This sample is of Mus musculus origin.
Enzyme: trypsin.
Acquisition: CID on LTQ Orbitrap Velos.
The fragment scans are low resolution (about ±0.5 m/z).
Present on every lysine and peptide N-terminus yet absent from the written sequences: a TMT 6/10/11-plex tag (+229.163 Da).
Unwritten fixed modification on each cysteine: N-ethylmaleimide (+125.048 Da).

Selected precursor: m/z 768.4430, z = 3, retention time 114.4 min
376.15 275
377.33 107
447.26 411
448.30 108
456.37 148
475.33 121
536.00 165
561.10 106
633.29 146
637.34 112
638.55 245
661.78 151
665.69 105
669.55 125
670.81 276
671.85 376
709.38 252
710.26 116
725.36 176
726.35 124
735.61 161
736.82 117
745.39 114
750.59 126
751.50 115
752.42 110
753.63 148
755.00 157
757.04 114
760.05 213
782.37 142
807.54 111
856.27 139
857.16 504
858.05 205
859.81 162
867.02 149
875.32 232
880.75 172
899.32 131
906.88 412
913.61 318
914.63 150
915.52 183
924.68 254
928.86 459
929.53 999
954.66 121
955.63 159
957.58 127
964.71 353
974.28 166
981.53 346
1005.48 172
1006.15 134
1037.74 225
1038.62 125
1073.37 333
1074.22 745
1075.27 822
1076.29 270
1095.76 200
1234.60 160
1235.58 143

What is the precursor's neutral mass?
Mass (neutral) 2302.307 Da, computed as (m/z − 1.00728) × 3.

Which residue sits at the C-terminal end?
It is lysine (K).

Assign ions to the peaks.
  928.86 b13++
  447.26 y2
  964.71 b14++
  981.53 y14++
  913.61 b6
  376.15 y1
  924.68 y13++
  1234.60 y8
  955.63 b14-H2O++
  914.63 b6 13C
  456.37 b2
  1235.58 y8 13C
  782.37 b5
  669.55 b4
  448.30 y2 13C

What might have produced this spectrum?
LIVNLMRPLAYCDAK
P(correct): 0.99